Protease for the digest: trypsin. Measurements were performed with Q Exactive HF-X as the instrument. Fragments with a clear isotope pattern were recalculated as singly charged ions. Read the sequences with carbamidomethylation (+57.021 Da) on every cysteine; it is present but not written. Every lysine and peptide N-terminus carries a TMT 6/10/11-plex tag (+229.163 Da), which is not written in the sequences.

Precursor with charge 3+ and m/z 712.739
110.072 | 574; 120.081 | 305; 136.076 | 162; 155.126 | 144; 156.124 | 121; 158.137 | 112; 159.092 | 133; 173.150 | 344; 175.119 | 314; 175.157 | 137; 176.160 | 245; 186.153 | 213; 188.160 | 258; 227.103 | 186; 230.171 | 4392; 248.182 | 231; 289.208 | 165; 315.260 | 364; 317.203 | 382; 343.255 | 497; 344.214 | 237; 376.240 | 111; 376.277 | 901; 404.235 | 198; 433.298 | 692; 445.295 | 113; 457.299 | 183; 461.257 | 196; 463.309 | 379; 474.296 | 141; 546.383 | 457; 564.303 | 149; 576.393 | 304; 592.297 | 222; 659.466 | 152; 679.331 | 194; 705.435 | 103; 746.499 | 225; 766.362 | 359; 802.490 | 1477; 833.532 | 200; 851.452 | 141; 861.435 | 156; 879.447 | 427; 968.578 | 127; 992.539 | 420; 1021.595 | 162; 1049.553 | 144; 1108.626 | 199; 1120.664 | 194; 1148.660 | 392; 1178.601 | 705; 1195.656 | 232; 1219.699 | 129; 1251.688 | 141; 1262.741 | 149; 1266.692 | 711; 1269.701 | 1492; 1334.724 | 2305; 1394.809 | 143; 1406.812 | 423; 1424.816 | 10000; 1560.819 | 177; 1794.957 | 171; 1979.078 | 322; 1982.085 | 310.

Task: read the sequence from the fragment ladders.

The uncharged mass of the precursor at m/z 712.739 (3+) is 2135.195 Da.

With water plus a proton (19.018) as the starting point, the y ladder from the C-terminus reads:
y1 376.277: +357.259 = K(+229.16)
y2 463.309: +87.032 = S
y3 576.393: +113.084 = L/I
y4 705.435: +129.042 = E
y5 802.490: +97.055 = P
How far from the last y ion to MH+? 1333.71 = residues not identified by this step

The b ladder begins at 1.007 (a proton) and is read from the N-terminus:
b1 343.255: +342.248 = L/I with the terminal +229.16
b2 474.296: +131.041 = M
b? 1148.660: +674.364 = residues not identified by this step
b? 1219.699: +71.039 = A
b? 1334.724: +115.025 = D
b? 1560.819: +226.095 = a gap that fits E + P (order open)
Last b ion to MH+ minus water: 557.37 = residues not identified by this step

Together the steps give LM(674.364 Da)ADPELSK, with each open stretch written as its mass. L stands for leucine or isoleucine, which have the same mass.

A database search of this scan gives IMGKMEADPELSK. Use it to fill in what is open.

Gap 674.364 -> GK(tmt)ME (674.362)
Whole peptide: calculated 2135.194 Da, measured 2135.195.

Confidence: secure, 99%
Fragment matches:
mz,ion
230.171,whole tag
315.260,a1
343.255,b1
344.214,y4-H2O++
376.277,y1
445.295,y2-H2O
463.309,y2
474.296,b2
576.393,y3
705.435,y4
802.490,y5
1120.664,a6
1148.660,b6
1219.699,b7
1334.724,b8
1560.819,b10